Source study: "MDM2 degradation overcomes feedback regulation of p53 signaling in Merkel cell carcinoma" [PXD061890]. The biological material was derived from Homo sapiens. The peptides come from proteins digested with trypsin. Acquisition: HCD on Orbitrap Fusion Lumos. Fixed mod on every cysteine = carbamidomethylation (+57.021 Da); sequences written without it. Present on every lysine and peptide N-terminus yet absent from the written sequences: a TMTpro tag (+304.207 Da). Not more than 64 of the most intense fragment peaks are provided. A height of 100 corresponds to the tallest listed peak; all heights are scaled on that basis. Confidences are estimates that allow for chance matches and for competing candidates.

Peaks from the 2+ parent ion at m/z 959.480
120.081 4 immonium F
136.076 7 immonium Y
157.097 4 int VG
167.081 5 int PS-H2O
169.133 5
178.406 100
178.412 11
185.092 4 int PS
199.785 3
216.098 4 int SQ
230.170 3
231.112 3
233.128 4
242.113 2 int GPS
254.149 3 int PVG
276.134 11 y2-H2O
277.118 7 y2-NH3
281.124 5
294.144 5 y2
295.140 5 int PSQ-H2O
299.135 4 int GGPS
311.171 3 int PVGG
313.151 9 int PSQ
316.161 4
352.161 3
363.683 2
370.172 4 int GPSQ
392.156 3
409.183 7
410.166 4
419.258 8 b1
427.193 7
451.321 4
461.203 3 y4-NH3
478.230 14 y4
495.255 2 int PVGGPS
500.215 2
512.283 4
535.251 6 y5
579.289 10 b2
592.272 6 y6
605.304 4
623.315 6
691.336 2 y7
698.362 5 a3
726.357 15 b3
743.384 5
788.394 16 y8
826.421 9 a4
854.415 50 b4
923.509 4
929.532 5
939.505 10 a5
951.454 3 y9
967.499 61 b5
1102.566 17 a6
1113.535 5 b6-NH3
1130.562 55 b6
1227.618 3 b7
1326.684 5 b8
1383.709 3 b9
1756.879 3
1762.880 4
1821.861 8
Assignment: NCFQLYPVGGPSQF
Probability correct: 0.99
Other candidates: none found
Mods: only the fixed ones | Molecular formula: C82[13C]7H129N19[15N]2O24S | Calculated mass: 1916.9416 Da | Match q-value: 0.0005 | Protein: Leucine-rich repeat protein SHOC-2 (SHOC2, Q9UQ13) | Location: 341-354 | Taxon: Homo sapiens | Neutral mass: 1916.945 Da | Cleavage: one end was not made by the enzyme